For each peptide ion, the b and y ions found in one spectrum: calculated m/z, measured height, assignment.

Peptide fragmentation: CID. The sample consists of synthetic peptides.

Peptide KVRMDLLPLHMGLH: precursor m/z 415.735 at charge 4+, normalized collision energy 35
156.077 26 y1
198.765 3 y5^3
210.785 4 b5^3
229.115 2 y4^2
269.161 5 y2
297.644 34 y5^2
315.673 7 b5^2
326.182 16 y3
354.187 1 y6^2
356.220 1 b9^3
372.215 3 b6^2
382.543 2 y10^3
384.272 1 b3
401.906 17 b10^3
402.713 47 y7^2
428.757 11 b7^2
445.586 3 b11^3
457.223 56 y4
459.255 38 y8^2
464.593 10 b12^3
477.284 7 b8^2
478.257 14 y12^3
502.288 15 b13^3
511.279 100 y13^3
515.312 5 b4
515.797 16 y9^2
533.826 24 b9^2
573.310 2 y10^2
594.282 22 y5
602.355 4 b10^2
630.339 1 b5
667.875 1 b11^2
696.386 3 b12^2
707.366 2 y6
804.419 7 y7

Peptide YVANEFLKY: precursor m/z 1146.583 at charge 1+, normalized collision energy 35
334.176 1 b3
423.260 5 y3
448.219 5 b4
570.329 26 y4
577.262 31 b5
699.371 11 y5
724.330 35 b6
813.414 21 y6
837.414 68 b7
884.451 48 y7
965.509 100 b8
983.520 24 y8

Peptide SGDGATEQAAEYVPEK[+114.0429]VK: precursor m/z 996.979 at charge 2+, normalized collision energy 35
488.319 4 y3
489.194 1 b6
617.362 2 y4
618.237 2 b7
714.414 100 y5
746.295 3 b8
803.410 3 y13^2
813.483 23 y6
817.332 5 b9
867.439 5 y15^2
874.392 1 b16^2
888.369 4 b10
923.926 1 b17^2
924.952 2 y16^2
953.463 1 y17^2
976.546 19 y7
1017.412 4 b11
1105.589 17 y8
1176.626 23 y9
1180.475 9 b12
1247.663 16 y10
1279.544 29 b13
1375.722 8 y11
1376.596 3 b14
1504.764 4 y12
1505.639 2 b15
1605.812 3 y13
1747.777 1 b16

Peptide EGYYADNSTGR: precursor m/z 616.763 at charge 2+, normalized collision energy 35
187.071 1 b2
232.140 10 y2
333.188 18 y3
350.135 16 b3
420.220 29 y4
442.199 17 y8^2
513.198 8 b4
523.731 21 y9^2
534.263 28 y5
552.241 1 y10^2
584.235 10 b5
649.290 100 y6
699.262 5 b6
720.327 93 y7
813.305 2 b7
883.390 50 y8
900.337 2 b8
1001.385 1 b9
1046.454 2 y9

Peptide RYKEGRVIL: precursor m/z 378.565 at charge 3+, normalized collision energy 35
132.102 12 y1
224.637 1 b3^2
245.186 3 y2
289.158 17 b4^2
317.669 1 b5^2
320.172 19 b2
343.713 5 y6^2
344.254 1 y3
395.720 11 b6^2
407.761 2 y7^2
445.254 20 b7^2
448.267 21 b3
489.293 4 y8^2
500.355 1 y4
501.796 100 b8^2
557.377 21 y5
577.309 2 b4
686.420 7 y6

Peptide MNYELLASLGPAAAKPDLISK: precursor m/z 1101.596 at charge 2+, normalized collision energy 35
347.229 2 y3
409.154 2 b3
460.313 5 y4
538.197 2 b4
575.340 2 y5
651.281 4 b5
672.393 27 y6
684.398 2 y14^2
719.917 9 y15^2
764.365 7 b6
776.459 3 y16^2
800.488 11 y7
833.001 16 y17^2
835.402 5 b7
871.525 11 y8
871.943 2 b17^2
897.522 3 y18^2
922.434 5 b8
928.485 2 b18^2
942.562 8 y9
979.054 7 y19^2
985.027 3 b19^2
1013.599 3 y10
1028.543 3 b20^2
1035.518 5 b9
1092.539 19 b10
1110.652 33 y11
1167.673 100 y12
1260.629 2 b12
1280.757 26 y13
1331.666 4 b13
1367.789 45 y14
1402.703 4 b14
1438.826 33 y15
1530.798 3 b15
1551.911 13 y16
1664.995 3 y17
1742.878 12 b17
1855.962 4 b18
1969.046 10 b19

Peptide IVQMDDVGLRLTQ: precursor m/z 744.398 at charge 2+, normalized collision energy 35
213.160 1 b2
248.124 14 y2
341.218 16 b3
344.211 1 y6^2
361.208 14 y3
472.259 6 b4
517.309 75 y4
564.298 14 b10^2
574.292 2 y10^2
587.286 8 b5
620.840 10 b11^2
630.393 23 y5
638.322 62 y11^2
671.363 54 b12^2
687.415 100 y6
702.313 14 b6
786.483 20 y7
801.381 30 b7
858.403 14 b8
901.510 20 y8
971.487 39 b9
1016.537 28 y9
1127.588 48 b10
1147.578 32 y10
1240.672 49 b11
1275.636 11 y11
1341.719 44 b12

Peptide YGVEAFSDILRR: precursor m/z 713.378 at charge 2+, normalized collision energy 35
221.092 8 b2
320.160 7 b3
331.220 2 y2
380.227 2 y6^2
444.304 4 y3
449.203 7 b4
453.761 5 y7^2
489.280 78 y8^2
520.240 7 b5
553.801 9 y9^2
557.388 100 y4
603.336 10 y10^2
631.846 15 y11^2
667.309 9 b6
672.415 8 y5
754.341 2 b7
759.447 10 y6
869.368 33 b8
906.516 8 y7
977.553 6 y8
982.452 2 b9
1095.536 1 b10
1106.595 3 y9
1251.637 35 b11

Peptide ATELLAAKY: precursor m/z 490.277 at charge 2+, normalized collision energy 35
173.092 5 b2
182.081 51 y1
302.135 4 b3
310.176 14 y2
381.213 18 y3
399.740 19 b8^2
404.234 3 y7^2
415.219 13 b4
452.250 33 y4
454.758 3 y8^2
528.303 38 b5
565.334 22 y5
599.340 19 b6
670.377 43 b7
678.419 10 y6
798.472 100 b8
807.461 18 y7

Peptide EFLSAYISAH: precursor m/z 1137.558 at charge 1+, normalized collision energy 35
390.202 21 b3
427.230 36 y4
477.234 5 b4
548.271 29 b5
590.293 88 y5
661.330 38 y6
711.335 93 b6
748.362 100 y7
824.419 79 b7
861.446 62 y8
911.451 43 b8
982.488 57 b9
1008.515 26 y9

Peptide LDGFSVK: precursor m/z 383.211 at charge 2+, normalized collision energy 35
147.113 4 y1
229.118 44 b2
246.181 1 y2
286.140 2 b3
333.213 7 y3
433.208 1 b4
480.282 2 y4
537.303 100 y5
619.309 1 b6
652.330 40 y6

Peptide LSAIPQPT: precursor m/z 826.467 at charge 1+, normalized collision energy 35
385.245 3 b4
442.230 100 y4
555.314 3 y5
610.356 29 b6
626.351 1 y6
707.409 2 b7